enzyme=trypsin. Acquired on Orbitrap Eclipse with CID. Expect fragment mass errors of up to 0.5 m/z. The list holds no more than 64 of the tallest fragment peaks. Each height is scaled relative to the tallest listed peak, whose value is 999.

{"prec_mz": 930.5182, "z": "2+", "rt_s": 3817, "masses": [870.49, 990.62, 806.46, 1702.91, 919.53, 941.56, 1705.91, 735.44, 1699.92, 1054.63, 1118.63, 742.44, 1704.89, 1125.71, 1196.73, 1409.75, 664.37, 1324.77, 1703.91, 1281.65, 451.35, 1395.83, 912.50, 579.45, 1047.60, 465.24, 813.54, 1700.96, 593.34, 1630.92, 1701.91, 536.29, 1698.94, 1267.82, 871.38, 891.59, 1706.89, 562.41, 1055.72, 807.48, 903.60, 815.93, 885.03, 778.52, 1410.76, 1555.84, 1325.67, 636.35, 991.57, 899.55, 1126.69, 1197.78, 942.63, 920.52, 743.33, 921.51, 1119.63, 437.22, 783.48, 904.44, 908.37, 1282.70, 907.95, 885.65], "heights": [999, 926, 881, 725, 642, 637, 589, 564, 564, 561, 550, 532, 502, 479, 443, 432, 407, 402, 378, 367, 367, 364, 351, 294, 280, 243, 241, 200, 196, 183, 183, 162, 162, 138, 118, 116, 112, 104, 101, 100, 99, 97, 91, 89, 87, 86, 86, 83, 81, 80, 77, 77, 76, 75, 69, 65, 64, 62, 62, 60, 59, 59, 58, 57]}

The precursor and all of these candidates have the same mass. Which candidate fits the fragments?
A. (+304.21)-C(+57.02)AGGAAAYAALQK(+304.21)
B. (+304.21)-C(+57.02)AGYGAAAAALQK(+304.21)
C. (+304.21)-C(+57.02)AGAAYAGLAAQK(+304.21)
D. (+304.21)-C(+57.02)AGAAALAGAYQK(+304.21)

D, sequence (+304.21)-C(+57.02)AGAAALAGAYQK(+304.21). Matched b and y ions per candidate: 10 for A, 12 for B, 15 for C and 24 for D.

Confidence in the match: 99%
Peak assignments:
| m/z | ion |
|---|---|
| 437.22 | a1 |
| 451.35 | y1 |
| 465.24 | b1 |
| 536.29 | b2 |
| 562.41 | y2-NH3 |
| 579.45 | y2 |
| 593.34 | b3 |
| 636.35 | a4 |
| 664.37 | b4 |
| 735.44 | b5 |
| 742.44 | y3 |
| 743.33 | y3 isotope |
| 806.46 | b6 |
| 807.48 | b6 isotope |
| 813.54 | y4 |
| 870.49 | y5 |
| 871.38 | y5 isotope |
| 919.53 | b7 |
| 920.52 | b7 isotope |
| 941.56 | y6 |
| 942.63 | y6 isotope |
| 990.62 | b8 |
| 991.57 | b8 isotope |
| 1047.60 | b9 |
| 1054.63 | y7 |
| 1055.72 | y7 isotope |
| 1118.63 | b10 |
| 1119.63 | b10 isotope |
| 1125.71 | y8 |
| 1126.69 | y8 isotope |
| 1196.73 | y9 |
| 1197.78 | y9 isotope |
| 1267.82 | y10 |
| 1281.65 | b11 |
| 1282.70 | b11 isotope |
| 1324.77 | y11 |
| 1325.67 | y11 isotope |
| 1395.83 | y12 |
| 1409.75 | b12 |
| 1410.76 | b12 isotope |